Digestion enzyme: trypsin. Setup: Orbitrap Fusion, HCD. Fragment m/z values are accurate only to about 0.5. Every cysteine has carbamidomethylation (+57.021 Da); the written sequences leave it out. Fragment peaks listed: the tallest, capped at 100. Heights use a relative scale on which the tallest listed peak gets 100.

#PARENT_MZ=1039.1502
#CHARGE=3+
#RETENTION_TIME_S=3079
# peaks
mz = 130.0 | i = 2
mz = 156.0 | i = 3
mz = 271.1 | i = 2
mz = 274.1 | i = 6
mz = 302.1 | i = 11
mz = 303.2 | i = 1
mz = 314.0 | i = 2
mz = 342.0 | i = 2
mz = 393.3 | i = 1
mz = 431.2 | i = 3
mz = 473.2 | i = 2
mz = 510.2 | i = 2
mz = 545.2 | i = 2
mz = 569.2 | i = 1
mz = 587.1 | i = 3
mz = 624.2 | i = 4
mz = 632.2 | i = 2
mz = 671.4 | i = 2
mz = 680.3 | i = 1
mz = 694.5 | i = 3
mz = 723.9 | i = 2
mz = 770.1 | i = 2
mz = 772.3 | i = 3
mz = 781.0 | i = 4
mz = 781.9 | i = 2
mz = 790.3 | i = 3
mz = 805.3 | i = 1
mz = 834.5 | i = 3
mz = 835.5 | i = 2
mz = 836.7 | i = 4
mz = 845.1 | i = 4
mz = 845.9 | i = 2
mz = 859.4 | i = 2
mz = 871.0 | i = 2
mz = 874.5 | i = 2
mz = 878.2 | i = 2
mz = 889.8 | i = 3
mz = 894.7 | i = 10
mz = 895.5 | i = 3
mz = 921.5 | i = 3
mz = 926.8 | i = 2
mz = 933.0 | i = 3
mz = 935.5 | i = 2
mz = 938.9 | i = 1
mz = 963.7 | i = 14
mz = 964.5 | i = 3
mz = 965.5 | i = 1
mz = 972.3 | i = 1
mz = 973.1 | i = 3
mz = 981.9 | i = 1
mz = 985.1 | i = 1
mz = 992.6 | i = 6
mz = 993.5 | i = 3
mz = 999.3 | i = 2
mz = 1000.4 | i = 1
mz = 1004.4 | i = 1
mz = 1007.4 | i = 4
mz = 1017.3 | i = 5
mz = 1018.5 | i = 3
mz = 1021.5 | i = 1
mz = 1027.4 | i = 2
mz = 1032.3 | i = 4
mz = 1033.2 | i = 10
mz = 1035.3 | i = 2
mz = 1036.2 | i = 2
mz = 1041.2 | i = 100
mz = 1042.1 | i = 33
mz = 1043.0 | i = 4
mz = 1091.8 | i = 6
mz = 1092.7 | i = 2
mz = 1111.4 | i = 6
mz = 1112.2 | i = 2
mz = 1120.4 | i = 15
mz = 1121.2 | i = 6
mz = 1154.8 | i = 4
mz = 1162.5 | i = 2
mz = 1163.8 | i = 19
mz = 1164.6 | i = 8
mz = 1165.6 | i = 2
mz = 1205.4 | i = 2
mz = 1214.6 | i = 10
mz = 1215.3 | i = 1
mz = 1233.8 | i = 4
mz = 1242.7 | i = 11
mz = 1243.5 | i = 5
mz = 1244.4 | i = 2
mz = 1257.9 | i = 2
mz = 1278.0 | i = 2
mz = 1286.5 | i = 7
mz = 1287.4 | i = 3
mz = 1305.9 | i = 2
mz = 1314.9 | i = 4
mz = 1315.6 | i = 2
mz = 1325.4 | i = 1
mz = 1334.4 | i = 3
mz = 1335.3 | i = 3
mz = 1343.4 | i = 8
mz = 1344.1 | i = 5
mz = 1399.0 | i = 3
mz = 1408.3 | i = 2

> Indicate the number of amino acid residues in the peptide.
It contains 31 residues.

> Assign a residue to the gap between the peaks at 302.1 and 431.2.
The gap comes to 129.1. The residue that fits is glutamate (E), residue mass 129.0.

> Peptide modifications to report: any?
No, there is none to report.

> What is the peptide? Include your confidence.
* DWEGGSGTSGTPPVVQNERPETPIGGPAADH, probability 99%

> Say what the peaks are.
[(156.0, "y1"), (271.1, "y2"), (274.1, "a2"), (302.1, "b2"), (342.0, "y3"), (431.2, "b3"), (510.2, "y5"), (624.2, "y7"), (632.2, "b6"), (723.9, "y14^2+"), (781.0, "y15^2+"), (790.3, "b8"), (834.5, "y9"), (845.1, "y16^2+"), (859.4, "b9-H2O"), (894.7, "y17^2+"), (935.5, "y10"), (992.6, "y19^2+"), (1033.2, "precursor-H2O^3+"), (1035.3, "b11"), (1036.2, "b11 iso1"), (1041.2, "y20^2+"), (1091.8, "y21^2+"), (1120.4, "y22^2+"), (1163.8, "y23^2+"), (1214.6, "y24^2+"), (1242.7, "y25^2+"), (1314.9, "y27^2+")]

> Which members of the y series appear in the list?
y1, y2, y3, y5, y7, y9, y10, y14, y15, y16, y17, y19, y20, y21, y22, y23, y24, y25 and y27.

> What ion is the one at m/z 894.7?
The identity of the m/z 894.7 peak is y17^2+: the last 17 residues (VQNERPETPIGGPAADH), charge 2+.

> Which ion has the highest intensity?
What appears at m/z 1041.2 is y20^2+, namely the last 20 residues (PPVVQNERPETPIGGPAADH), charge 2+.